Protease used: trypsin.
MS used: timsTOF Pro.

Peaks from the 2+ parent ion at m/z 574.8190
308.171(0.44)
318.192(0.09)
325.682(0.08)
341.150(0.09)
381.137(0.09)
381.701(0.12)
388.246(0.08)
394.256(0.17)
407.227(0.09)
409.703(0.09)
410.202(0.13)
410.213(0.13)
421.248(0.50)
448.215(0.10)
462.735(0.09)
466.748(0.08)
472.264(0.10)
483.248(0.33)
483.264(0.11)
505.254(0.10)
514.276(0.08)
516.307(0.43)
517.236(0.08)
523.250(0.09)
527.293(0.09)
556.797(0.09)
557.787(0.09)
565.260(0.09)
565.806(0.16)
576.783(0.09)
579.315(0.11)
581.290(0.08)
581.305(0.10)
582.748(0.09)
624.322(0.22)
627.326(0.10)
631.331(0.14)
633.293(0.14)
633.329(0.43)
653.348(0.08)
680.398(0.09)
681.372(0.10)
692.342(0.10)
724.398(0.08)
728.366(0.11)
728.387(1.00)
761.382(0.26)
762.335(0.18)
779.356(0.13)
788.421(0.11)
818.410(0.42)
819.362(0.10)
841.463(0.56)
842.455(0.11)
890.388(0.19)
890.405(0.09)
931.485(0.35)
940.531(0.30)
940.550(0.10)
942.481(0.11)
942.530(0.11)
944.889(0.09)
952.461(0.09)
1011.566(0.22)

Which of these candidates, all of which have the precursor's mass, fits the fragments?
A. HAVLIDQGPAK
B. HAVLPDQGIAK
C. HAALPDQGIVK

The answer is B. Ion matches (b and y): 7 for A, 12 for B and 2 for C.

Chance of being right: 99%
Fragment ions: 728.387 y7; 841.463 y8; 421.248 b4; 308.171 b3; 516.307 y5; 633.329 b6; 818.410 b8; 931.485 b9; 761.382 b7; 1011.566 y10; 565.806 precursor-H2O++; 631.331 y6; 940.550 y9; 409.703 b8++; 388.246 y4